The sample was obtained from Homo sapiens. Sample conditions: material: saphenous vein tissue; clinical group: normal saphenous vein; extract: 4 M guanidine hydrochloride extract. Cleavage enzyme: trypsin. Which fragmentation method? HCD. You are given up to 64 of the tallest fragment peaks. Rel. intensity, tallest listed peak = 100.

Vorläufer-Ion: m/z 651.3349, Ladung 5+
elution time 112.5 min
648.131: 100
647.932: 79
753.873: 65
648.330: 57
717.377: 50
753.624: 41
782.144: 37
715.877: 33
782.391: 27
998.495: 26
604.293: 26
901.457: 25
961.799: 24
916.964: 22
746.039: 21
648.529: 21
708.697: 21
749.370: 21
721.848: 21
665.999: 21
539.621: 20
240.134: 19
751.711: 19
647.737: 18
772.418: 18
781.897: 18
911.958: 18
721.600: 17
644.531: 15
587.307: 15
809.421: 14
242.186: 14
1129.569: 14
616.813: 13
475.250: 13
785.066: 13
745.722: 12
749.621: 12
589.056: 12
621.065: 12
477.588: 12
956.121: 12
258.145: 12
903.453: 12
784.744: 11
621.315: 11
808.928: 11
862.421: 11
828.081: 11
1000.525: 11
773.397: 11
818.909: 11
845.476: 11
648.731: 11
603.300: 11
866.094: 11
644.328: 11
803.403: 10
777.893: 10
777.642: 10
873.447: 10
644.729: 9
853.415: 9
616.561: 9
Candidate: KLKGTEDEVEKYSESVKEAQEKLEQAEK
Estimated confidence: 99%
PTMs: none
Elemental formula: C139H230N36O53
Error: -0.9 ppm
Protein: Tropomyosin beta chain (TPM2, P07951)
Location: 49-76
Taxon: Homo sapiens
Measured neutral mass: 3251.638 Da
Fragment annotation:
648.131: 100 "prec-NH3^5 isotope"
647.932: 79 "prec-NH3^5"
753.873: 65 "?"
648.330: 57 "prec-NH3^5 2nd isotope"
717.377: 50 "y6"
753.624: 41 "?"
782.144: 37 "?"
715.877: 33 "y12++"
782.391: 27 "?"
998.495: 26 "y17++"
604.293: 26 "y5"
901.457: 25 "b8"
961.799: 24 "y25+++"
916.964: 22 "y16++"
746.039: 21 "?"
648.529: 21 "prec-NH3^5 3rd isotope"
708.697: 21 "y18+++"
749.370: 21 "?"
721.848: 21 "?"
665.999: 21 "y17+++"
539.621: 20 "y14+++"
240.134: 19 "?"
751.711: 19 "y19+++"
647.737: 18 "prec-H2O^5"
772.418: 18 "b7"
781.897: 18 "?"
911.958: 18 "b16++"
721.600: 17 "?"
644.531: 15 "?"
587.307: 15 "y10++"
809.421: 14 "?"
242.186: 14 "b2"
1129.569: 14 "b10"
616.813: 13 "?"
475.250: 13 "y4"
785.066: 13 "?"
745.722: 12 "?"
749.621: 12 "?"
589.056: 12 "?"
621.065: 12 "?"
477.588: 12 "y12+++"
956.121: 12 "?"
258.145: 12 "b7+++"
903.453: 12 "?"
784.744: 11 "?"
621.315: 11 "?"
808.928: 11 "y14++"
862.421: 11 "b15++"
828.081: 11 "?"
1000.525: 11 "b9"
773.397: 11 "?"
818.909: 11 "b14++"
845.476: 11 "y7"
648.731: 11 "?"
603.300: 11 "?"
866.094: 11 "y22+++"
644.328: 11 "?"
803.403: 10 "b21+++"
777.893: 10 "?"
777.642: 10 "?"
873.447: 10 "y15++"
644.729: 9 "?"
853.415: 9 "b15-H2O++"
616.561: 9 "?"